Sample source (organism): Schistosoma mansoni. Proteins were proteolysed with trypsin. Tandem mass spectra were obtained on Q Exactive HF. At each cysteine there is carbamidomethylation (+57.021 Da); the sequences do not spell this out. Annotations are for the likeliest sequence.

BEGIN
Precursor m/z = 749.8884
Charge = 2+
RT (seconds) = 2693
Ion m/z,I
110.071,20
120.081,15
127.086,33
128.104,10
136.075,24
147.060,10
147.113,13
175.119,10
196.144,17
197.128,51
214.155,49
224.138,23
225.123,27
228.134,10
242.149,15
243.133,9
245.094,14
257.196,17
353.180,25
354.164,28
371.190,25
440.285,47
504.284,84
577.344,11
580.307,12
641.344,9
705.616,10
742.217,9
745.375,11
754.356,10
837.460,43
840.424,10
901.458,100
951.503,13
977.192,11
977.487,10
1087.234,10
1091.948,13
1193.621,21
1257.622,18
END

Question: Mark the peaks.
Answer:
| m/z | ion |
|---|---|
| 147.11 | y1 |
| 504.28 | y4 |
| 641.34 | y5 |
| 901.46 | y7 |
| 1257.62 | y10 |
| 242.15 | b2 |
| 371.19 | b3 |
| 440.29 | y4-CH4SO |
| 577.34 | y5-CH4SO |
| 837.46 | y7-CH4SO |
| 951.50 | y8-CH4SO |
| 1193.62 | y10-CH4SO |
| 224.14 | b2-H2O |
| 225.12 | b2-NH3 |
| 353.18 | b3-H2O |
| 354.16 | b3-NH3 |
| 580.31 | b5-H2O |
| 840.42 | b7-H2O |
| 977.49 | b8-H2O |
| 214.16 | a2 |
| 228.13 | internal LN |
| 243.13 | internal LE |
| 245.09 | internal PM[+15.9949] |
| 110.07 | imm H |
| 136.08 | imm Y |

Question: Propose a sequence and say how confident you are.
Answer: QLELNPYHPM[+15.9949]IK
Estimated probability: 0.99

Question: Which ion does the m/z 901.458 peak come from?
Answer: m/z 901.458 is identified as y7, representing the last 7 residues (PYHPMIK), charge 1+.

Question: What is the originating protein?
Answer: Putative heat shock protein (A0A3Q0KHG3), residues 620 to 631; it is shared, with other genes numbering 1.

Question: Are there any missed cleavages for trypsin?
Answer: There are none.